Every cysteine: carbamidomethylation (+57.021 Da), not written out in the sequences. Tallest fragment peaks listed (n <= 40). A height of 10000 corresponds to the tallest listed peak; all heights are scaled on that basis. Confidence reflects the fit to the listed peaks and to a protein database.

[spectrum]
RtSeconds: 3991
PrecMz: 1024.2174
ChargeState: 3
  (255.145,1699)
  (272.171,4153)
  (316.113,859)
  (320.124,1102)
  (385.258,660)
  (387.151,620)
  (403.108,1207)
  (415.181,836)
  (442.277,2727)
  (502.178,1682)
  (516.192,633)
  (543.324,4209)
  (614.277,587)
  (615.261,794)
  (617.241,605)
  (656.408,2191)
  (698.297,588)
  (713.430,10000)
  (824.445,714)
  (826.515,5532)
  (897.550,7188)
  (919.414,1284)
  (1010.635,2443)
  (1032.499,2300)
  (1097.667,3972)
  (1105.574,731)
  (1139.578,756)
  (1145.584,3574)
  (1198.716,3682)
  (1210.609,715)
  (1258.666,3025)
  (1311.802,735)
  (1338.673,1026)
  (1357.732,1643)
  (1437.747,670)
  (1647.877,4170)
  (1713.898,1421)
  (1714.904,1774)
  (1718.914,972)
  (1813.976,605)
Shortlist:
1. FGDLENKDILIVGDDDLTSLALGITGLPR (confident, 99%)
Molecular formula: C136H224N34O46 | Monoisotopic mass: 3069.6234 Da | Precursor mass error: +2.3 ppm | Backbone bonds with an ion: 18 of 28 | Protein's organism: Coprothermobacter proteolyticus | Residues the ladder does not order: F1-D3, L4-D8, G13-D16, P28-R29
Ion assignments: [(255.145, "y2-17"), (272.171, "y2"), (320.124, "b3"), (385.258, "y3"), (387.151, "internal-VGDD"), (403.108, "internal-GDDD"), (415.181, "internal-GDLE"), (442.277, "y4"), (543.324, "y5"), (656.408, "y6"), (713.430, "y7"), (826.515, "y8"), (897.550, "y9"), (919.414, "b8"), (1010.635, "y10"), (1032.499, "b9"), (1097.667, "y11"), (1145.584, "b10"), (1198.716, "y12"), (1258.666, "b11"), (1311.802, "y13"), (1357.732, "b12"), (1713.898, "y17"), (1714.904, "y17 isotope")]

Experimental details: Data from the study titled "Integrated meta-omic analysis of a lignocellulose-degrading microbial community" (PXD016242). Recorded for this sample: organism: SEM1b microbial consortium (Ruminiclostridium thermocellum, Coprothermobacter proteolyticus, Methanothermobacter thermautotrophicus and others); material: cells from culture; medium: spruce cellulose medium; time: 13 h. For digestion, trypsin was used. Instrument and fragmentation method: Q Exactive, HCD.